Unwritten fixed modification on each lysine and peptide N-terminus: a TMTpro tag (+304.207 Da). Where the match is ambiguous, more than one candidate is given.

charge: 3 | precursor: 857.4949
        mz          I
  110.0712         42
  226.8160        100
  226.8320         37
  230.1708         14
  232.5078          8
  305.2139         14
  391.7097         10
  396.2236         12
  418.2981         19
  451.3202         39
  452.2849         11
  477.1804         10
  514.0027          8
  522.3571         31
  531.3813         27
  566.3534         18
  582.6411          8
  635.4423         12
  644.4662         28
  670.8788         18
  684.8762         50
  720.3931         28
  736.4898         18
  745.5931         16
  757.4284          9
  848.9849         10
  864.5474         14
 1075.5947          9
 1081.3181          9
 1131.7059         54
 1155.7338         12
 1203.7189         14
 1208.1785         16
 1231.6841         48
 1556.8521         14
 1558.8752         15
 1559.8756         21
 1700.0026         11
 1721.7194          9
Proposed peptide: ILLSNDDGVHAPGIQTLAK [confident]
Mods: only the fixed ones
Precursor error: -3.7 ppm
Backbone bonds with an ion: 12 of 18
Order not shown by the fragments: S4-D7, G8-V9, P12-I14
Matched peaks:
y1	451.3202
y2	522.3571
y3	635.4423
y4	736.4898
y5	864.5474
y8	1131.7059
y8^2	566.3534
b1	418.2981
b2	531.3813
b3	644.4662
b7	1075.5947
b9	1231.6841
b10^2	684.8762
b11^2	720.3931
internal-PGIQ	396.2236
imm H	110.0712
whole tag	305.2139

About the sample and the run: For digestion, trypsin was used. The measurements were made on Orbitrap Fusion Lumos.